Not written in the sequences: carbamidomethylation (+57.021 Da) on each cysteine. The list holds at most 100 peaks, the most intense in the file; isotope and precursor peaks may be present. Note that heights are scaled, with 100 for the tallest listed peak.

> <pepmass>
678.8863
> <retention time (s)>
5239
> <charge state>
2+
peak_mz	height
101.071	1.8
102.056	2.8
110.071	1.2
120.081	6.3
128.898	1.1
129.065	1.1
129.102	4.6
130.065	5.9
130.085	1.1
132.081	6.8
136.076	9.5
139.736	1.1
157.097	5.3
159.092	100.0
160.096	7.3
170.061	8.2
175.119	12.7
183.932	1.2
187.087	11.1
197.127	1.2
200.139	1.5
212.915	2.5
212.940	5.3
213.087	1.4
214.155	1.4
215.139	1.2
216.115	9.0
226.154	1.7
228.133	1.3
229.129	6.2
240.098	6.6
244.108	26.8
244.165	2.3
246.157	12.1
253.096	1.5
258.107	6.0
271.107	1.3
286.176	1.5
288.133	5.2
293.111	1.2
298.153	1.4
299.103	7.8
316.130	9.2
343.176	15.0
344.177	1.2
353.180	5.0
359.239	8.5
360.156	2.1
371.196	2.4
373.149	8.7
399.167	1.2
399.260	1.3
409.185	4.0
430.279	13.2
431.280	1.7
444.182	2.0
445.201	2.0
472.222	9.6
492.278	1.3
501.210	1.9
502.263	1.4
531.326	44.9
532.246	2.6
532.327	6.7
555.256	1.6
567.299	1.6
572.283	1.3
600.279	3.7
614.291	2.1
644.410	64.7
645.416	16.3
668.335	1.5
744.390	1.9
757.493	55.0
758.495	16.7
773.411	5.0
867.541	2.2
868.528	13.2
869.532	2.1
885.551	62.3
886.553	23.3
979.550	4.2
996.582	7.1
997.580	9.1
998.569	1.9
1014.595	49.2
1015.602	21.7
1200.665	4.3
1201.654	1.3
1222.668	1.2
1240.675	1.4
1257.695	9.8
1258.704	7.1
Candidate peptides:
1. VGWEQLLTAIAR (99%)
Modified residues: none; Chemical formula: C62H101N17O17; Calculated mass: 1355.7561 Da; Share of listed intensity explained: 84%; Bonds covered: 11 of 11; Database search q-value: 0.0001; Organism: Dreissena polymorpha; Neutral mass: 1355.758 Da
Identified fragments: 101.071 [Imm-Q]; 102.056 [Imm-E]; 129.102 [a2]; 157.097 [b2]; 159.092 [Imm-W]; 160.096 [Imm-W M+1]; 175.119 [y1]; 197.127 [int LT-H2O]; 215.139 [int LT]; 216.115 [int GW-CO]; 229.129 [y2-NH3]; 240.098 [int EQ-H2O]; 244.108 [int GW]; 246.157 [y2]; 258.107 [int EQ]; 286.176 [int LTA]; 288.133 [int WE-CO]; 316.130 [int WE]; 343.176 [b3]; 344.177 [b3 M+1]; 353.180 [int EQL-H2O]; 359.239 [y3]; 371.196 [int EQL]; 373.149 [int GWE]; 399.260 [int LLTA]; 430.279 [y4]; 431.280 [y4 M+1]; 472.222 [b4]; 501.210 [int GWEQ]; 531.326 [y5]; 532.327 [y5 M+1]; 572.283 [a5]; 600.279 [b5]; 644.410 [y6]; 645.416 [y6 M+1]; 757.493 [y7]; 758.495 [y7 M+1]; 867.541 [y8-H2O]; 868.528 [y8-NH3]; 869.532 [y8-NH3 M+1]; 885.551 [y8]; 886.553 [y8 M+1]; 996.582 [y9-H2O]; 1014.595 [y9]; 1015.602 [y9 M+1]; 1200.665 [y10]; 1240.675 [y11-NH3]; 1257.695 [y11]; 1258.704 [y11 M+1]

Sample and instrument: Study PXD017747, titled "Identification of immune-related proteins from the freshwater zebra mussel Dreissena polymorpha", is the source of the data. Sample species: Dreissena polymorpha. The proteins underwent trypsin digestion. Data acquired on Q Exactive HF.